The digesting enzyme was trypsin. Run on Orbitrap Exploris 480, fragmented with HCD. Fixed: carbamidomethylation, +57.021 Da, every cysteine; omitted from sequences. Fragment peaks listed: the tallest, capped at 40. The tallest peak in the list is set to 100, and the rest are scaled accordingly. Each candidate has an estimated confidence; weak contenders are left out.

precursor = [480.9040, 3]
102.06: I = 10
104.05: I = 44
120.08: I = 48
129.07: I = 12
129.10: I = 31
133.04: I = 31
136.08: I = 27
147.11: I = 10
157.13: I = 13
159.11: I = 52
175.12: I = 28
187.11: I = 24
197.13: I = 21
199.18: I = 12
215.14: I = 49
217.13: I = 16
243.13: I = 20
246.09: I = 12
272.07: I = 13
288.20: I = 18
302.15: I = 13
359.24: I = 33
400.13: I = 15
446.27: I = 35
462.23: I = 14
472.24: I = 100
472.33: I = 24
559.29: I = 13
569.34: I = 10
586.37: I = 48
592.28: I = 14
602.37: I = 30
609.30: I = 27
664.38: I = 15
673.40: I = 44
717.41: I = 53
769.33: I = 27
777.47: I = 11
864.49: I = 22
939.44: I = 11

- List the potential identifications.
  SVAPFGLCFNSNK
Conf.: secure

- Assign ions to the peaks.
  [(120.08, "immonium F"), (129.10, "y1-H2O"), (133.04, "immonium C(cam)"), (147.11, "y1"), (159.11, "a2"), (187.11, "b2"), (302.15, "int(PFG)"), (462.23, "y4"), (559.29, "b6"), (592.28, "y10++"), (609.30, "y5"), (769.33, "y6"), (939.44, "y8")]

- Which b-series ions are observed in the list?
  b2 and b6.

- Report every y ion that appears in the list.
  y1, y4, y5, y6, y8 and y10.

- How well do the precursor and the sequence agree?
  Calculated m/z 480.9029 implies an error of +2.4 ppm.